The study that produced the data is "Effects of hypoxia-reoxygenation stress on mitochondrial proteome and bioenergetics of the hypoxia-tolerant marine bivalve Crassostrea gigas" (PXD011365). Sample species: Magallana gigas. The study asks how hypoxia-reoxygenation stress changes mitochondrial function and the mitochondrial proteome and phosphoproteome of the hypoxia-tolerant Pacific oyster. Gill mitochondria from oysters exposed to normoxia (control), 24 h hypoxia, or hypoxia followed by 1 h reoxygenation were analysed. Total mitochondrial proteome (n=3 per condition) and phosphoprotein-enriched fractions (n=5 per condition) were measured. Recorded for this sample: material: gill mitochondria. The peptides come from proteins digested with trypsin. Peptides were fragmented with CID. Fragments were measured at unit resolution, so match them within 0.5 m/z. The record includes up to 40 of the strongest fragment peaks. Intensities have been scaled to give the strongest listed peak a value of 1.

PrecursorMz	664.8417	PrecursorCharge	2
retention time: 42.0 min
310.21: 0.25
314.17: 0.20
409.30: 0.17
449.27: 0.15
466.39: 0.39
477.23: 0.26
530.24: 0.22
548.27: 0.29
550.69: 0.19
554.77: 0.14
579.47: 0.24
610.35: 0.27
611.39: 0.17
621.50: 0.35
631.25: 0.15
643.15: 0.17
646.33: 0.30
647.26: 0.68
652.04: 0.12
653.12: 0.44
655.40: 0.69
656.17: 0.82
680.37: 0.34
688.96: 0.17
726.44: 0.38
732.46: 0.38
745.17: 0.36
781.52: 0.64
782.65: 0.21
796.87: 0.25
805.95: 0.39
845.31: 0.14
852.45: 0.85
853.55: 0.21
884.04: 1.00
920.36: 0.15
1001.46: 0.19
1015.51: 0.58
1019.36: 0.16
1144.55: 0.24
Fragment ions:
  310.21 y2 +YK
  409.30 y3 +V
  466.39 y4 +G
  579.47 y5 +I
  680.37 y6 +T
  781.52 y7 +T
  852.45 y8 +A
  1015.51 y9 +Y
  1144.55 y10 +E
  621.50 y11++ +P
  314.17 b3 +SPE
  477.23 b4 +Y
  548.27 b5 +A
  920.36 b9
  1019.36 b10 +V
  530.24 b5-H2O
  631.25 b6-H2O
  845.31 b8-H2O
  1001.46 b10-H2O
  449.27 a4 or y4-NH3
  656.17 prec-H2O++
  782.65 y7 iso1
  853.55 y8 iso1
Suggested sequence: SPEYATTIGVYK (very high)
Formula: C61H93N13O20
Monoisotopic mass: 1327.6660 Da
Error: +2.2 ppm
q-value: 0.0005
Measured neutral mass: 1327.669 Da